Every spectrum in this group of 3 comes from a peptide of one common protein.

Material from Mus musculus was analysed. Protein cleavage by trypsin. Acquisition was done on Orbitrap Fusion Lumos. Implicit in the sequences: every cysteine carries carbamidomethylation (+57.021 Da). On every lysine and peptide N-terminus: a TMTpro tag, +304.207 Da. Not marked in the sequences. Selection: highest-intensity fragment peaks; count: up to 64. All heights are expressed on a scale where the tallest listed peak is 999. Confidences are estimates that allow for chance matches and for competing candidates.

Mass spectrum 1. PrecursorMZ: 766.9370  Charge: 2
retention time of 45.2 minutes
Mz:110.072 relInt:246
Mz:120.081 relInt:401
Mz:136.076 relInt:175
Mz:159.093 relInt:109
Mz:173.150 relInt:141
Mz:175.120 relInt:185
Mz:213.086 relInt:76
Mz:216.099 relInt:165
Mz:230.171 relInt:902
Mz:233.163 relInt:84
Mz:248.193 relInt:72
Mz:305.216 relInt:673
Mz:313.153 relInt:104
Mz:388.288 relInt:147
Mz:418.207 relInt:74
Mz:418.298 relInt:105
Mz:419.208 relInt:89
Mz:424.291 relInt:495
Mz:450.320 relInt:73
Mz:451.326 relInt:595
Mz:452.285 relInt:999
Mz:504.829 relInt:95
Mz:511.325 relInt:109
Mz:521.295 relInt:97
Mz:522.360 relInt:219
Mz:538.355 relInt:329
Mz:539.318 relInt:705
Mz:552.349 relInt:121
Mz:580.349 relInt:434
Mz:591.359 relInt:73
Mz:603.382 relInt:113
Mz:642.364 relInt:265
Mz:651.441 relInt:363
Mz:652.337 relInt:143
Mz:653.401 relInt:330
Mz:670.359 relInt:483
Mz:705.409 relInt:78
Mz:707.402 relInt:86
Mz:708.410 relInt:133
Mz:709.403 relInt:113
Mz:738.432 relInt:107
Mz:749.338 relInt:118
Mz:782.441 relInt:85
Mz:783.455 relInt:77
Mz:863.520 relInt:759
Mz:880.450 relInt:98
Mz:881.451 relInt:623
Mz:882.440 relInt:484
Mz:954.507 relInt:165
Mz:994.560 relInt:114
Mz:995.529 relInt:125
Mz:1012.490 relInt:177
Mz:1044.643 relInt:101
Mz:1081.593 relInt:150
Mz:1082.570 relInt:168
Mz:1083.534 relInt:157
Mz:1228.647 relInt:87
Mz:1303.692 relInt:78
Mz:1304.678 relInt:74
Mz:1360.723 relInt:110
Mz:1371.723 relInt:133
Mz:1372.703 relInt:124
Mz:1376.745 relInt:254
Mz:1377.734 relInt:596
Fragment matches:
mz,ion
451.326,y1 +K
538.355,y2 +S
651.441,y3 +L
863.520,y5 +PD
994.560,y6 +M
1081.593,y7 +S
452.285,b1 +F
539.318,b2 +S
670.359,b3 +M
882.440,b5 +PD
995.529,b6 +L
424.291,a1
511.325,a2
642.364,a3
213.086,internal-PD
120.081,imm F
305.216,whole tag
Match: FSMPDLSK, probability 0.99

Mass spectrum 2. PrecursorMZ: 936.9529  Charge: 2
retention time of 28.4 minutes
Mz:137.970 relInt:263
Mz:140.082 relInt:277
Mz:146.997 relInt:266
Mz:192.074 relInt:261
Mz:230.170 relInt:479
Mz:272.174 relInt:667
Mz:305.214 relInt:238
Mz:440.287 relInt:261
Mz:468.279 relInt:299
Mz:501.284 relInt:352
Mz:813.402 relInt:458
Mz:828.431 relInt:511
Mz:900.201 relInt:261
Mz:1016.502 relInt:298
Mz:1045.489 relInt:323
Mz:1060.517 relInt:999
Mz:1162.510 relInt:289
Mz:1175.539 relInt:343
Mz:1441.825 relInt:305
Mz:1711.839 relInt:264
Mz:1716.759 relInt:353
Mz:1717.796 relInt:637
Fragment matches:
mz,ion
272.174,y2 +PR
501.284,y4 +QT
828.431,y7 +PTE
1060.517,y9 +MT
1175.539,y10 +D
468.279,b1 +Y
813.402,b4 +TED
1045.489,b6 +MT
440.287,a1
305.214,whole tag
Match: YTEDMTPTEQTPR, probability 0.99

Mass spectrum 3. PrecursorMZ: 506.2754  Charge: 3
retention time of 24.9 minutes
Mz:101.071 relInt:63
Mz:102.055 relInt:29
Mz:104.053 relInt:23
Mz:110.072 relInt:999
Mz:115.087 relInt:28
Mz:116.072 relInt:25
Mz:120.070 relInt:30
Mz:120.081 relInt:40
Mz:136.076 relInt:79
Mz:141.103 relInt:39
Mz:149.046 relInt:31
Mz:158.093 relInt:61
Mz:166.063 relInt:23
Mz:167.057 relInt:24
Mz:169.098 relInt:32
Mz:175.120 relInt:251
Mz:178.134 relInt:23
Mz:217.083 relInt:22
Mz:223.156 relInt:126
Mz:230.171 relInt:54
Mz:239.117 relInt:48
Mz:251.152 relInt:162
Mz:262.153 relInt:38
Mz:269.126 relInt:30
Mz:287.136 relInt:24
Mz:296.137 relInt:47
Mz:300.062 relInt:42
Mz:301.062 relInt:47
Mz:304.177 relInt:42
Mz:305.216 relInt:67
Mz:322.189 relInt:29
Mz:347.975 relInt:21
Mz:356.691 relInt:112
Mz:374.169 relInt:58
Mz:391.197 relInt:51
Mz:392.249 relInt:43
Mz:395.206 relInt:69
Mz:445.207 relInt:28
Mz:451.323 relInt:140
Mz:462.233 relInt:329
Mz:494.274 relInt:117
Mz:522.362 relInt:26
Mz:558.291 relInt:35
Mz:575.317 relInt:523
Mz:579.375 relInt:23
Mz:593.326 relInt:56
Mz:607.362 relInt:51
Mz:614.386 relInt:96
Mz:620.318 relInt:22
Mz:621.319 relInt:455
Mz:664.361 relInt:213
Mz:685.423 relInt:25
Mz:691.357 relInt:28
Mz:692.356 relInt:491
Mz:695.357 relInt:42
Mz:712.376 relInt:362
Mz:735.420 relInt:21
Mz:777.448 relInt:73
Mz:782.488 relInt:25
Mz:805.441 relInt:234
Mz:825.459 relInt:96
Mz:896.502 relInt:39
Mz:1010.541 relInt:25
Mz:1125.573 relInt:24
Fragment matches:
mz,ion
175.120,y1 +R
391.197,y3 +SE
462.233,y4 +A
575.317,y5 +L
712.376,y6 +H
356.691,y6^2+
825.459,y7 +L
896.502,y8 +A
1010.541,y9 +N
1125.573,y10 +D
392.249,b1 +S
621.319,b3 +DN
692.356,b4 +A
805.441,b5 +L
158.093,y1-NH3
287.136,y2-NH3
374.169,y3-NH3
445.207,y4-NH3
558.291,y5-NH3
695.357,y6-NH3
593.326,a3
664.361,a4
777.448,a5
217.083,internal-SE
223.156,internal-LH-CO
251.152,internal-LH
322.189,internal-ALH
102.055,imm E
110.072,imm H
305.216,whole tag
Match: SDNALHLASER, probability 0.99

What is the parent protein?
Prickle-like protein 2 (Prickle2, Q80Y24).

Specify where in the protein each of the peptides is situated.
YTEDMTPTEQTPR (530-542), FSMPDLSK (571-578), SDNALHLASER (696-706).

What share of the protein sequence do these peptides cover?
32/845 residues (4%).